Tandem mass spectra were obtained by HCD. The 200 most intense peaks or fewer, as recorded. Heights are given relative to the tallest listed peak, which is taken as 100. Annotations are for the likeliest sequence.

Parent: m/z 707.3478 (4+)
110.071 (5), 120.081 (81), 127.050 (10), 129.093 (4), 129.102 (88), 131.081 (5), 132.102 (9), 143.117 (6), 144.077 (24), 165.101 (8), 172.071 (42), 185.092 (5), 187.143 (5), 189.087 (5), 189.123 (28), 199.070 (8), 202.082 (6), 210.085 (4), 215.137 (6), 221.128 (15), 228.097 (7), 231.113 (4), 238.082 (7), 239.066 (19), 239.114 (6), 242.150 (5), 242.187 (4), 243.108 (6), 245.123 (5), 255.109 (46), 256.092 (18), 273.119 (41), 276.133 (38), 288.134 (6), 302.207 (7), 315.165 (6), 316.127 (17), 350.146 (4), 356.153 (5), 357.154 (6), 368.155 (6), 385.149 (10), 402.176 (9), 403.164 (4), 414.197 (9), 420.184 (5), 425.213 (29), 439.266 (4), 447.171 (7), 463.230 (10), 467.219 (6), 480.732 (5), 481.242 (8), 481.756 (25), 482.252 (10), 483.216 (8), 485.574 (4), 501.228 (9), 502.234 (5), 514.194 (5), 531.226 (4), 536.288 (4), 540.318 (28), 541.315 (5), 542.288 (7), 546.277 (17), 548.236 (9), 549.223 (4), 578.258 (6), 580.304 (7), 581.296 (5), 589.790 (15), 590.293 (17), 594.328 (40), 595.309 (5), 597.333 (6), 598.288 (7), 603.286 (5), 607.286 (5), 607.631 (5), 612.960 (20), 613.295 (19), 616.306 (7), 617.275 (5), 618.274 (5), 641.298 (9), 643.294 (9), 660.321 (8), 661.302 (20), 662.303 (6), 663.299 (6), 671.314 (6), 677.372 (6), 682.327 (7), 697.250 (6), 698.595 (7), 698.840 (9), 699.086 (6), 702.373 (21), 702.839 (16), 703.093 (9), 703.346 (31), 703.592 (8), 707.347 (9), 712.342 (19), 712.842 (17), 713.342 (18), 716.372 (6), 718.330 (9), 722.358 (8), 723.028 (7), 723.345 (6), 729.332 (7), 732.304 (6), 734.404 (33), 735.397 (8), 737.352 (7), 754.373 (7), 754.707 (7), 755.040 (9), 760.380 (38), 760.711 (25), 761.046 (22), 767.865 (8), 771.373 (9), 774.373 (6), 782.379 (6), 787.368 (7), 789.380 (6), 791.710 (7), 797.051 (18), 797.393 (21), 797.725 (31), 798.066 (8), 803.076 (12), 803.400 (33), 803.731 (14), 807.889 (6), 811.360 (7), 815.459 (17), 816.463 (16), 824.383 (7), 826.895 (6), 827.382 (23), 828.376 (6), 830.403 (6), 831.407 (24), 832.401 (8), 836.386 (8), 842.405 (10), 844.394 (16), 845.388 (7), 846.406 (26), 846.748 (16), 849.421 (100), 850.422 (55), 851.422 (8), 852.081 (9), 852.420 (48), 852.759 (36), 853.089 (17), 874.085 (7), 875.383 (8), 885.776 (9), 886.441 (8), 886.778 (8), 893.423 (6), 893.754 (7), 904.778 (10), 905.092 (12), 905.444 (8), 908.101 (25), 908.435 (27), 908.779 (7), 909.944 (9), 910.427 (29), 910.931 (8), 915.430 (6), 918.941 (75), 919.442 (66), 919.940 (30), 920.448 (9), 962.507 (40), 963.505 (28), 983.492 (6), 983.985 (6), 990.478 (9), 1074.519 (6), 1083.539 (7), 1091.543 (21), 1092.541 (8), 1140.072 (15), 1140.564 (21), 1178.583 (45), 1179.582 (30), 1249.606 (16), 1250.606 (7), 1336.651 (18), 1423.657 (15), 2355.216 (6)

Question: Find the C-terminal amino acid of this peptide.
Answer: Leucine or isoleucine, symbol L/I.

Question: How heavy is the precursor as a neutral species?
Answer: Subtract 1.00728 from the m/z and multiply the result by 4: 2825.362 Da.

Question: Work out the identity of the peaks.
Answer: immonium H at 110.07 | immonium F at 120.08 | y1 at 132.10 | a2 at 144.08 | b2 at 172.07 | internal-PS at 185.09 | internal-TL-CO at 187.14 | internal-ST at 189.09 | y2 at 189.12 | internal-NS at 202.08 | internal-TL at 215.14 | internal-HT at 239.11 | internal-LK at 242.19 | internal-QN at 243.11 | a3 at 245.12 | b3-H2O at 255.11 | b3-NH3 at 256.09 | b3 at 273.12 | internal-FQ at 276.13 | y3 at 302.21 | internal-NSL at 315.17 | b4-H2O at 402.18 | b4-NH3 at 403.16 | internal-PSTQ at 414.20 | b4 at 420.18 | y8++ at 425.21 | internal-N(+0.98)GHH at 447.17 | y9++ at 481.76 | internal-PSTQS at 501.23 | internal-PSTQS isotope at 502.23 | b5-NH3 at 531.23 | y5 at 540.32 | y10++ at 546.28 | b5 at 548.24 | y11++ at 589.79 | y11++ isotope at 590.29 | y18+++ at 612.96 | y18+++ isotope at 613.30 | y12-H2O++ at 616.31 | y13-NH3++ at 660.32 | y6 at 677.37 | p-H2O++++ at 702.84 | p-NH3++++ at 703.09 | y14-H2O++ at 703.35 | p++++ at 707.35 | y14++ at 712.34 | y14++ isotope at 712.84 | y14++ 2nd isotope at 713.34 | y7-H2O at 716.37 | y21+++ at 722.36 | b7-NH3 at 732.30 | y7 at 734.40 | b14-NH3++ at 737.35 | y22+++ at 760.38 | y22+++ isotope at 760.71 | y22+++ 2nd isotope at 761.05 | y15-NH3++ at 767.87 | b15++ at 789.38 | y23+++ at 803.08 | y16++ at 826.90 | y8-H2O at 831.41 | b24+++ at 842.41 | b8-H2O at 844.39 | y8 at 849.42 | y8 isotope at 850.42 | y8 2nd isotope at 851.42 | y24+++ at 852.08 | y25+++ at 885.78 | y26+++ at 904.78 | y18-H2O++ at 909.94 | y18-NH3++ at 910.43 | y18-NH3++ isotope at 910.93 | y18++ at 918.94 | y18++ isotope at 919.44 | y18++ 2nd isotope at 919.94 | y18++ 3rd isotope at 920.45 | y9 at 962.51 | y9 isotope at 963.51 | y10-NH3 at 1074.52 | y10 at 1091.54 | y10 isotope at 1092.54 | y22++ at 1140.07 | y22++ isotope at 1140.56 | y11 at 1178.58 | y11 isotope at 1179.58 | y12 at 1249.61 | y12 isotope at 1250.61 | y13 at 1336.65 | y14 at 1423.66

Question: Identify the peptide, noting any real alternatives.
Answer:
  NGTFQNSLKPSTQSSASELN(+0.98)GHHTLGL | almost certain

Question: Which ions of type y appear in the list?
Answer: y1, y2, y3, y5, y6, y7, y8, y9, y10, y11, y12, y13, y14, y16, y18, y21, y22, y23, y24, y25 and y26.

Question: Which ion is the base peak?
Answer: The peak at m/z 849.421 is assigned to y8, which represents the last 8 residues (NGHHTLGL), charge 1+.

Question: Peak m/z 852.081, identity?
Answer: m/z 852.081 represents y24+++, namely the last 24 residues (FQNSLKPSTQSSASELNGHHTLGL), charge 3+.

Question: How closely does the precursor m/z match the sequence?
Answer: The calculated m/z equals 707.3468; accordingly, the error equals +1.4 ppm.